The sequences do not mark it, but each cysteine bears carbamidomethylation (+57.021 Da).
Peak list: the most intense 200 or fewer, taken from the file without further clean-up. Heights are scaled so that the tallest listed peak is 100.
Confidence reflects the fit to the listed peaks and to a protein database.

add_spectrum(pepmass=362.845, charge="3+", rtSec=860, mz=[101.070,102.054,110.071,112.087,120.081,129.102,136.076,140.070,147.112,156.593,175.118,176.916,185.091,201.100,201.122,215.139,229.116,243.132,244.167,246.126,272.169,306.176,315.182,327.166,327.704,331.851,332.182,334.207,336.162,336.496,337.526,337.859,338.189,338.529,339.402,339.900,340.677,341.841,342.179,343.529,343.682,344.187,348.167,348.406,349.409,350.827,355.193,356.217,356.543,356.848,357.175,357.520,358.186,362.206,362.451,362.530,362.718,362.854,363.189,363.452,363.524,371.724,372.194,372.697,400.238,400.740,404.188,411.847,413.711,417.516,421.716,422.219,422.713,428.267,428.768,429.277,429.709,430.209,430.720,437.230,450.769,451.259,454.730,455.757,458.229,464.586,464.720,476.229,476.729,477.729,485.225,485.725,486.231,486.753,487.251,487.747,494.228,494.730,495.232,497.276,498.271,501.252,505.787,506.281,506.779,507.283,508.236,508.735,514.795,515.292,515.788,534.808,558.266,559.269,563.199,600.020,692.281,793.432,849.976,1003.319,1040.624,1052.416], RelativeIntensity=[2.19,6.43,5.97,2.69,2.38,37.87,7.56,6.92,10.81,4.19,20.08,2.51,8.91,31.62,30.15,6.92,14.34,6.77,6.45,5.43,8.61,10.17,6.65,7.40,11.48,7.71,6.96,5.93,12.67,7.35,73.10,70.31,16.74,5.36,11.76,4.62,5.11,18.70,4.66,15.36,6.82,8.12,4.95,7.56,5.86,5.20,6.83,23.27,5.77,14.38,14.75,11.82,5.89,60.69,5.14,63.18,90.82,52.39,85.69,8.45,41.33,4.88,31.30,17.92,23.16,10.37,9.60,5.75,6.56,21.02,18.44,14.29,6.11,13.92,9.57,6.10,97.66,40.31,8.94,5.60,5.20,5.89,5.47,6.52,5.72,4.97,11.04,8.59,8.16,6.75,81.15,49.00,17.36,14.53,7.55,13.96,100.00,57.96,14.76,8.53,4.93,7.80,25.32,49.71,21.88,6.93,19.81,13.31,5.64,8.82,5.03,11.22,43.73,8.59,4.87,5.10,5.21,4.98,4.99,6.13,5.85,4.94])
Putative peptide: VEDGKGYYR 99%
Chemical formula: C48H71N13O16 | Theoretical neutral mass: 1085.5142 Da | Bonds covered: 8 of 8 | Precursor neutral mass: 1085.513 Da | Order not fixed by the main ion series: none
Ions assigned:
102.054	immonium E
112.087	immonium R-NH3
136.076	immonium Y
175.118	y1+
201.122	a2+
229.116	b2+
338.189	y2+
343.682	y5++
356.848	precursor-H2O+++
357.175	precursor-NH3+++
372.194	y6++
372.697	y6++ iso1
429.709	y7++
430.209	y7++ iso1
485.225	y8-H2O++
485.725	y8-H2O++ iso1
486.231	y8-H2O++ iso2
494.228	y8++
494.730	y8++ iso1
495.232	y8++ iso2
501.252	y3+
558.266	y4+
559.269	y4+ iso1

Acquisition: Conditions of this sample: run type: standard. The data were collected using HCD fragmentation. Material: synthetic peptides.